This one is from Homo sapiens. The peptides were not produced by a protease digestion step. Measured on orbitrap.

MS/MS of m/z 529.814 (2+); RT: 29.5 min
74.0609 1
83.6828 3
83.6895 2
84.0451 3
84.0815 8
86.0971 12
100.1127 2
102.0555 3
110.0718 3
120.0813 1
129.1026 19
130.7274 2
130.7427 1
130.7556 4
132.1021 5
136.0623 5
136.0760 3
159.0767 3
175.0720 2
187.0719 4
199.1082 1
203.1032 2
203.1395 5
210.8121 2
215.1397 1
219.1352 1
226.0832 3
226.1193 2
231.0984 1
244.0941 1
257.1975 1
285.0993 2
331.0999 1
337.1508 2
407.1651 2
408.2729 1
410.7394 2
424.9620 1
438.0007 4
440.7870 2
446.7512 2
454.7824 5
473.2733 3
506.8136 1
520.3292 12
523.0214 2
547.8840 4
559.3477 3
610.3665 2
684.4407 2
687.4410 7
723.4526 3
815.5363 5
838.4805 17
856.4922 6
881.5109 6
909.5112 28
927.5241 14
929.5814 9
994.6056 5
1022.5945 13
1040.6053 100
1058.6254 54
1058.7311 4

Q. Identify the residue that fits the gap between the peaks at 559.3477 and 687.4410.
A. Spacing 128.0933 -> lysine (K), residue mass 128.0950.

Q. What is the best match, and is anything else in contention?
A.
* ENKKKIDAL | confident

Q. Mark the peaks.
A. 132.10 is y1+, 203.14 is y2+, 559.35 is y5+, 687.44 is y6+, 815.54 is y7+, 408.27 is y7++, 929.58 is y8+, 244.09 is b2+, 856.49 is b7+, 927.52 is b8+, 226.08 is b2-H2O+, 610.37 is b5-H2O+, 723.45 is b6-H2O+, 838.48 is b7-H2O+, 909.51 is b8-H2O+, 102.06 is a1+, 1058.63 is prec+, 84.05 is imm(E-H2O), 84.08 is imm(K-NH3), 86.10 is imm(L/I)

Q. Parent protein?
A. Microtubule-actin cross-linking factor 1, isoforms 1/2/3/4/5 (MACF1, Q9UPN3), residues 3747 to 3755.

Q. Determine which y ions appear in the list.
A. y1, y2, y5, y6, y7 and y8.

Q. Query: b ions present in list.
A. b2, b7 and b8.

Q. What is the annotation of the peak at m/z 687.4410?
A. The signal at m/z 687.4410 corresponds to y6+, namely the last 6 residues (KKIDAL), charge 1+.